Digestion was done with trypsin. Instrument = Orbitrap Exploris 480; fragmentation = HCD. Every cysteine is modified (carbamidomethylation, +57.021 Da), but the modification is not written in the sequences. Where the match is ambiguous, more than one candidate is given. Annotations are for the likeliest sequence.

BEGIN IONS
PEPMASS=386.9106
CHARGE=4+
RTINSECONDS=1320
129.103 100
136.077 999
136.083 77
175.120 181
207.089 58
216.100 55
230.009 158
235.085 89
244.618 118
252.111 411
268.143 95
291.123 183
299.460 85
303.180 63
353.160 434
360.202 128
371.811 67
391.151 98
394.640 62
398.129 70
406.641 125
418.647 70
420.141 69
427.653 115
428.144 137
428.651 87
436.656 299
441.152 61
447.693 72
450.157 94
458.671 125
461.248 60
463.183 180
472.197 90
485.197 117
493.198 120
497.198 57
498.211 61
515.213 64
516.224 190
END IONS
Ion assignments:
- immonium Y, 136.077
- y1, 175.120
- int NT, 216.100
- b2-17, 235.085
- b2, 252.111
- y2, 303.180
- b3, 353.160
- y3, 360.202
- y6^2, 394.640
- y7-17^2, 450.157
- y7^2, 458.671
- y4, 461.248
- b4-18, 498.211
- y8^2, 515.213
- b4, 516.224
Candidate sequences:
* HNTYLQECTGQR with a calcium ion in place of two protons (+37.947 Da); the site is not settled - highly likely, 90%
Measured neutral mass: 1543.613 Da